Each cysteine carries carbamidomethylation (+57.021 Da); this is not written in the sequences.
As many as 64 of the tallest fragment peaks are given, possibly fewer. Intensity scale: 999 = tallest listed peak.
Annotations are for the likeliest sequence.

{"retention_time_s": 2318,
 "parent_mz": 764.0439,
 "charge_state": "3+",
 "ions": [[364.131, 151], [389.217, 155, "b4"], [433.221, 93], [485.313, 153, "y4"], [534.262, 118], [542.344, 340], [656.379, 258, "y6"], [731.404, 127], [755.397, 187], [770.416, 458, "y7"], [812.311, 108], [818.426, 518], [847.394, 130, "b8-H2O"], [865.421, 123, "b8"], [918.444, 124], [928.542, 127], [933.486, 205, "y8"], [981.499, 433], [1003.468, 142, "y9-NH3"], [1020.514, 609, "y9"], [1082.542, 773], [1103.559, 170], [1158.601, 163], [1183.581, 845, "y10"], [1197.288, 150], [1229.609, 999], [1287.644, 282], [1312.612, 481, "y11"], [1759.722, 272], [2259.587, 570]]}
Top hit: AIGFIDTM(+15.99)IEYSYNNGPIQK
Posterior probability: 0.90
Modifications: oxidation on M8 | Elemental formula: C103H156N24O33S | Theoretical neutral mass: 2289.0987 Da | Explained intensity: 38% | Bonds covered: 9 of 19 | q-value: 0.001 | Order not fixed by the main ion series: A1-F4, I5-M8, N15-G16, P17-K20

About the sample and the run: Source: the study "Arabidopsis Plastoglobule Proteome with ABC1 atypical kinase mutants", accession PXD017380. The sample originates from Arabidopsis thaliana. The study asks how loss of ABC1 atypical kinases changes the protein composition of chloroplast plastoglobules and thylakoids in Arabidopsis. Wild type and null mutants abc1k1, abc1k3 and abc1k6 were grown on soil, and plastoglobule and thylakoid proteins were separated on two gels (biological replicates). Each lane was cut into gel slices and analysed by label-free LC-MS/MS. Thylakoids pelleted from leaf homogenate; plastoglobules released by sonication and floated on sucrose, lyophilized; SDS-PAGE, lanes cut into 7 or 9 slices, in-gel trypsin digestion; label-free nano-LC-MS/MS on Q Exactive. The sample: strain: Col-0; time: 2.5 weeks growth; medium: soil, 16 hour photoperiod. Enzyme used for proteolysis: trypsin. The instrument in this experiment was Q Exactive.